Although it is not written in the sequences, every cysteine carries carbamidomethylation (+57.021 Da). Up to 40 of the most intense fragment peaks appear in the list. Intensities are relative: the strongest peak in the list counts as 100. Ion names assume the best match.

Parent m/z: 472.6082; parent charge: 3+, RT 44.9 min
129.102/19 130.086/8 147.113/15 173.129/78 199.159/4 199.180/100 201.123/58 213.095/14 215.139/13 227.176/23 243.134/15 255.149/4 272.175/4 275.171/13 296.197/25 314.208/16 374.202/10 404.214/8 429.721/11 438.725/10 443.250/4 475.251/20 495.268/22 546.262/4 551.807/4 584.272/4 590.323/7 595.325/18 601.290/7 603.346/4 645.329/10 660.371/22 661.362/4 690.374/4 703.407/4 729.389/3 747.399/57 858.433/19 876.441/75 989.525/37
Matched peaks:
m/z 147.113: y1 +K
m/z 275.171: y3 +GA
m/z 404.214: y4 +E
m/z 475.251: y5 +A
m/z 603.346: y6 +K
m/z 660.371: y7 +G
m/z 747.399: y8 +S
m/z 374.202: y8^2
m/z 876.441: y9 +E
m/z 438.725: y9^2
m/z 989.525: y10 +I
m/z 495.268: y10^2
m/z 551.807: y11^2 +L
m/z 595.325: y12^2 +S
m/z 227.176: b2 +IL
m/z 314.208: b3 +S
m/z 129.102: y1-H2O
m/z 130.086: y1-NH3
m/z 201.123: y2-NH3
m/z 729.389: y8-H2O
m/z 858.433: y9-H2O
m/z 429.721: y9-H2O^2
m/z 296.197: b3-H2O
m/z 199.180: a2
m/z 215.139: int IE-CO
m/z 243.134: int IE
m/z 443.250: int SLIE
Possible peptides: {"ILSLIESGKAEGAK": "99%"}
Modifications: none
Elemental formula: C62H110N16O21
Calculated monoisotopic mass: 1414.8031 Da
Mass error: -0.3 ppm
Bonds covered: 11 of 13
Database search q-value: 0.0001
Neutral mass: 1414.803 Da

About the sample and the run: Taxon: Dreissena polymorpha. The proteins underwent trypsin digestion. Acquisition was done on Q Exactive HF.